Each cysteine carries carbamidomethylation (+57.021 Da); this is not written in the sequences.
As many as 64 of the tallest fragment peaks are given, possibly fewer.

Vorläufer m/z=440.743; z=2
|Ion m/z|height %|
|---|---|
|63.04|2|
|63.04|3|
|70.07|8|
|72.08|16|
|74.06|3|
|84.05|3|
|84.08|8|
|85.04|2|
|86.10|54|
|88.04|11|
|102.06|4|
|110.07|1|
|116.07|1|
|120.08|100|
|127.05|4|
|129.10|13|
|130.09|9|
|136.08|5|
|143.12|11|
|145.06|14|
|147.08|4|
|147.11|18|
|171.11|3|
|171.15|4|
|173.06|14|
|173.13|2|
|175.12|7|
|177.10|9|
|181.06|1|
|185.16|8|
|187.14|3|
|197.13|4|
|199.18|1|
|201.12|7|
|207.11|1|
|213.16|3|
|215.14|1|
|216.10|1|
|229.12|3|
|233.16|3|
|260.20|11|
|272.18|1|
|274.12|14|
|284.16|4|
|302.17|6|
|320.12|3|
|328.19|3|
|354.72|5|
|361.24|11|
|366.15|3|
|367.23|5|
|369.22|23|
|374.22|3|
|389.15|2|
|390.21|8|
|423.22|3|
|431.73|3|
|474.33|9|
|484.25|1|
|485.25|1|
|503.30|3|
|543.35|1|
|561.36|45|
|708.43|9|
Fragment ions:
y1 +K	147.11
y2 +L	260.20
y3 +T	361.24
y4 +L	474.33
y5 +S	561.36
y6 +F	708.43
y6^2	354.72
b2 +DG	173.06
b3 +F	320.12
y1-H2O	129.10
y1-NH3	130.09
y5-H2O	543.35
y5-H2O^2	272.18
y7-H2O^2	374.22
a1	88.04
a2	145.06
int(SL-CO)	173.13
int(LT-CO)	187.14
int(LT-H2O)	197.13
int(SL)	201.12
int(LT)	215.14
int(SLT-H2O)	284.16
int(SLT)	302.17
imm T	74.06
imm K-NH3	84.08
imm L/I	86.10
imm F	120.08
ID: DGFSLTLK (confident)
Mods: none; Calculated mass: 879.4702 Da; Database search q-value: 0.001; Neutral mass: 879.471 Da

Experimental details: Source organism: Arabidopsis thaliana. Conditions of this sample: strain: Col-0; material: root; treatment: biotin 150 µM, 1 h; extract: streptavidin pull-down of biotinylated proteins. Protein digestion was performed with trypsin. The data come from Q Exactive HF. These are deconvoluted peaks, so an ion of higher charge, the precursor included, can appear at its 1+ m/z.